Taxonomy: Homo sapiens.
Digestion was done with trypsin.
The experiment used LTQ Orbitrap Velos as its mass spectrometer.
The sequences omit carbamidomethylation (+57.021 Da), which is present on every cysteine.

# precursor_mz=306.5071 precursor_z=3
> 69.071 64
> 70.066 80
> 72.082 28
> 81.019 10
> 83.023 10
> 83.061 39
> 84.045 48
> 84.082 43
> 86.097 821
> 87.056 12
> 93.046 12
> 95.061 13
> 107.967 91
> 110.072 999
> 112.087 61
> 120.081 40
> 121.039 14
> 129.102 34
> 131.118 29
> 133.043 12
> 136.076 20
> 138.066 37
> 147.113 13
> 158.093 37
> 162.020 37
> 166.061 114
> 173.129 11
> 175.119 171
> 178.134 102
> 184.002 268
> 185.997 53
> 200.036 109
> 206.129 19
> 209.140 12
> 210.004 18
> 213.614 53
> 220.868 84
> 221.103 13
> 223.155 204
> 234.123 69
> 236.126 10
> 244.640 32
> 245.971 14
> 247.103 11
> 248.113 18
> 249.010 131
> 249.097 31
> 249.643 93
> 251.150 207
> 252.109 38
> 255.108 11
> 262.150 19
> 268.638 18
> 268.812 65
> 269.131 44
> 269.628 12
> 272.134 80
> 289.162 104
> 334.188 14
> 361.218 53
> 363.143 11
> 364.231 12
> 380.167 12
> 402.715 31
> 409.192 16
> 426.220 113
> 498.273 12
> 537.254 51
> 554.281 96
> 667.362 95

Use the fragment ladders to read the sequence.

The neutral mass calculated from the precursor m/z 306.5071 and charge 3+ is 916.499 Da.

For the y series, read from the C-terminus and start from water plus a proton (19.018):
y1 175.119: +156.101 = R
y2 289.162: +114.043 = N
y3 426.220: +137.058 = H
y4 554.281: +128.061 = Q
y5 667.362: +113.081 = L/I
From the last y ion up to MH+: 250.14 = tentatively H + L/I, order unknown

Take a proton (1.007) as the start and read the b series from the N-terminus:
b2 251.150: +250.143 = tentatively H + L/I, order unknown
b3 364.231: +113.081 = L/I

Together the steps give (250.143 Da)LQHNR, with each open stretch written as its mass. L = Leu or Ile.

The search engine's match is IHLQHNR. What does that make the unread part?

Gap 250.143 -> IH (250.143)
Whole peptide: calculated 916.499 Da, measured 916.499.

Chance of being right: 0.99
Annotated peaks:
84.045  immonium Q-NH3
86.097  immonium L/I
87.056  immonium N
110.072  immonium H
112.087  immonium R-NH3
158.093  y1-NH3
175.119  y1
213.614  y3++
223.155  a2
251.150  b2
252.109  int HN
268.812  y6+++
269.131  y4-NH3++
272.134  y2-NH3
289.162  y2
334.188  y5++
364.231  b3
380.167  int QHN
402.715  y6++
409.192  y3-NH3
426.220  y3
537.254  y4-NH3
554.281  y4
667.362  y5